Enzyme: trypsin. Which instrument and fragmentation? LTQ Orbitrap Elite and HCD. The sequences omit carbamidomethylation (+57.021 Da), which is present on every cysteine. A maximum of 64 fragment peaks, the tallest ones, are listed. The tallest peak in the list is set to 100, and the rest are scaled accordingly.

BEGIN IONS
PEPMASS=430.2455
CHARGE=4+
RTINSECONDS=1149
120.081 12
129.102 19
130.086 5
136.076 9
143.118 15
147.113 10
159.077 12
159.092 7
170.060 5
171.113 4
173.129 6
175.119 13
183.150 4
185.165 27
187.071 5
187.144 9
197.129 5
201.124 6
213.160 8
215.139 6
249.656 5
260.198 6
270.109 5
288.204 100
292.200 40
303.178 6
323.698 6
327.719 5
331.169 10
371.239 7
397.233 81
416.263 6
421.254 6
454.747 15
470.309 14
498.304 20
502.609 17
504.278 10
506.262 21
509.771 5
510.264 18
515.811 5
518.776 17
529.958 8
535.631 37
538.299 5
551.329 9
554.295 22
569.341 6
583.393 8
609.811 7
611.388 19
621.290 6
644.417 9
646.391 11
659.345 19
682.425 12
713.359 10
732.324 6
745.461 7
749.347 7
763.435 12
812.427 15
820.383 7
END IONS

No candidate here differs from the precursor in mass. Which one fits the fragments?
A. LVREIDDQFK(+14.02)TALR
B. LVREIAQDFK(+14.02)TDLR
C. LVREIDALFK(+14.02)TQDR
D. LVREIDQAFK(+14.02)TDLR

B fits best. The matched b and y ions number 9 for A, 16 for B, 8 for C and 13 for D.

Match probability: 90%
Labelled peaks:
Imm-F 120.081
y1 175.119
a2 185.165
b2 213.160
b4^2 249.656
y2 288.204
y5^2 323.698
y6^2 397.233
y7^2 454.747
a4 470.309
b4 498.304
y12^3 502.609
y4 504.278
internal-DFK(+14.02)T 506.262
y8-18^2 509.771
y8-17^2 510.264
y8^2 518.776
y13^3 535.631
y9^2 554.295
a5 583.393
b5 611.388
y5 646.391
b6 682.425